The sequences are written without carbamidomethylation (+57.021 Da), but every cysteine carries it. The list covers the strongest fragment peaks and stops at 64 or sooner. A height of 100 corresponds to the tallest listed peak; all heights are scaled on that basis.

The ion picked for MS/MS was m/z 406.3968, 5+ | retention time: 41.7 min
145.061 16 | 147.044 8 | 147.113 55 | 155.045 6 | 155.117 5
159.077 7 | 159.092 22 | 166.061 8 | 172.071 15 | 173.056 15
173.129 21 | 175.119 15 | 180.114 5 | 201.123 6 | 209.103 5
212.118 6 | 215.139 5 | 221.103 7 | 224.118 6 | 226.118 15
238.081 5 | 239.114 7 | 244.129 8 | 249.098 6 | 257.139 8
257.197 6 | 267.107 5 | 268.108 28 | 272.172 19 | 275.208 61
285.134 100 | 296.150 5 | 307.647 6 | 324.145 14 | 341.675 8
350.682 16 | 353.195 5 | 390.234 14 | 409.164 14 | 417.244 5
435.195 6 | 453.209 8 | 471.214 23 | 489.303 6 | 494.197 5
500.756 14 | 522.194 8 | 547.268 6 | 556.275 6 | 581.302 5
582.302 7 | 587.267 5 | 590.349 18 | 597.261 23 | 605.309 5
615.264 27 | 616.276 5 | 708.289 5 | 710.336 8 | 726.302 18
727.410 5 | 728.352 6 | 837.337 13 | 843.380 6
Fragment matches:
- y1 +K, 147.11
- y2 +K, 275.21
- y3 +D, 390.23
- y4 +V, 489.30
- y5 +T, 590.35
- y6 +H, 727.41
- y9++ +GSE, 500.76
- b2 +FH, 285.13
- b3 +W, 471.21
- b5 +GS, 615.26
- b6 +L, 728.35
- b7 +D, 843.38
- y2-H2O, 257.20
- y10-NH3++, 556.28
- b5-H2O, 597.26
- b6-H2O, 710.34
- a2, 257.14
- int(GS), 145.06
- int(DG), 173.06
- int(SL-CO), 173.13
- int(SL), 201.12
- int(HT-H2O), 221.10
- int(HT), 239.11
- int(DK), 244.13
- int(EH-H2O), 249.10
- int(EH), 267.11
- int(HW-CO), 296.15
- int(HW), 324.15
- int(HTVD), 453.21
- imm W, 159.09
Possible peptides:
- FHWGSLDGQGSEHTVDKK [high, 99%]
Molecular formula: C89H130N26O29 | Matched intensity: 64% | Bonds covered: 12 of 17 | From protein: Carbonic anhydrase 2 (CA2, P00918) | Taxon: Homo sapiens | Observed mass: 2026.948 Da | Cleavage: one end was not made by the enzyme | Order taken from the database: F1-H2, G4-S5, G8-Q9, G10-E12

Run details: The sample under study is from Homo sapiens. Enzyme used for proteolysis: trypsin. Note that the data were acquired on Q Exactive with HCD fragmentation.